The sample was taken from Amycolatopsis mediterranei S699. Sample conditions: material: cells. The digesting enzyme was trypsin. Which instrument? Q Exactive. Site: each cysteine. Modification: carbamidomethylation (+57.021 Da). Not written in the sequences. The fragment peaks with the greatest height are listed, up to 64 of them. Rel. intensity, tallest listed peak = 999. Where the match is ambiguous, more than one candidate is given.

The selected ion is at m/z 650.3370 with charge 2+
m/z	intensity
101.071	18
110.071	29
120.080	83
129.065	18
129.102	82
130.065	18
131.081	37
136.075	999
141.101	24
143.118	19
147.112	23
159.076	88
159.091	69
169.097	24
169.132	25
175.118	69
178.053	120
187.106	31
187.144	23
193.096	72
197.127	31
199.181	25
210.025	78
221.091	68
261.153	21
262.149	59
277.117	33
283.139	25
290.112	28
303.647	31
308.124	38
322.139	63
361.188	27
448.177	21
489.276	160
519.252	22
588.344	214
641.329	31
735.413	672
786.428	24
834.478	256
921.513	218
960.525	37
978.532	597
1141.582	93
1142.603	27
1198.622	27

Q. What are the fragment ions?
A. y1 +R = 175.118, y2 +S = 262.149, y4 +NL = 489.276, y5 +V = 588.344, y6 +F = 735.413, y7 +V = 834.478, y8 +S = 921.513, y9 +G = 978.532, y11 +GY = 1198.622, b2 +TG = 159.076, b3 +Y = 322.139, y9-H2O = 960.525, b5-H2O = 448.177, a2 = 131.081, precursor-H2O²⁺ = 641.329, int. SV-H2O = 169.097, int. SV = 187.106, int. GY-CO = 193.096, int. GY = 221.091, int. YGS-H2O = 290.112, int. YGS = 308.124, int. FVN = 361.188, imm F = 120.080, imm Y = 136.075

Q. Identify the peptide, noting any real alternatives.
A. TGYGSVFVNLSR
Certainty: 0.99
Other possibilities: none

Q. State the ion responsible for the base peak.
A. The ion at m/z 136.075 is imm Y, corresponding to the immonium ion of tyrosine.

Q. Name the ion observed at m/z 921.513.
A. It is y8 at m/z 921.513: the last 8 residues (SVFVNLSR), charge 1+.

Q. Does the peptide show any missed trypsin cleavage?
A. There are none.